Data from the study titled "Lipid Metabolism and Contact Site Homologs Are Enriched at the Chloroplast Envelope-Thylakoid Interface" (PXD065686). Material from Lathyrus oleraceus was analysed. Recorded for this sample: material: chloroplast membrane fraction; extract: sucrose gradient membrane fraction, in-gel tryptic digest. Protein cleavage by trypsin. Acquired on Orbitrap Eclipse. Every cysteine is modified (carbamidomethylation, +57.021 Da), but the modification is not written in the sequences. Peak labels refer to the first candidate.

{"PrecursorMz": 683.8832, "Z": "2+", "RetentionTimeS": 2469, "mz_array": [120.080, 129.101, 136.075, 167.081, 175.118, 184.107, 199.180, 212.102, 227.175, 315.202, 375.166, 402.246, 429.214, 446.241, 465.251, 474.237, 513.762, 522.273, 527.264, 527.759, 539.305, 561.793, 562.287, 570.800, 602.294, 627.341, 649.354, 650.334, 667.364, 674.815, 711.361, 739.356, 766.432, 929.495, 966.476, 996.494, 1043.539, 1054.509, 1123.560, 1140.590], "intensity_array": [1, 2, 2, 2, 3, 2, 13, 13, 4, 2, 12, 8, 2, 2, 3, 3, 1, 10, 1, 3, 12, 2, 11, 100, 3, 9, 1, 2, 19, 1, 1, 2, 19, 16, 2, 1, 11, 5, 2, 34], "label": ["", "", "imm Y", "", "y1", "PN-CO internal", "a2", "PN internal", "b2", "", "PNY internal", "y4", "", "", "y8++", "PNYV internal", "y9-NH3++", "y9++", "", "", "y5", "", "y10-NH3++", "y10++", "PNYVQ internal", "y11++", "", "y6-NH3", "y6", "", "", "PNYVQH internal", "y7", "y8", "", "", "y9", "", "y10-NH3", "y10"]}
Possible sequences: {"ILPNYVQHGGLR": "99%"}
Mods: none | Molecular formula: C62H99N19O16 | Matched intensity: 92% | Bond coverage: 9 of 11 | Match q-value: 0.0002 | Protein's organism: Pisum sativum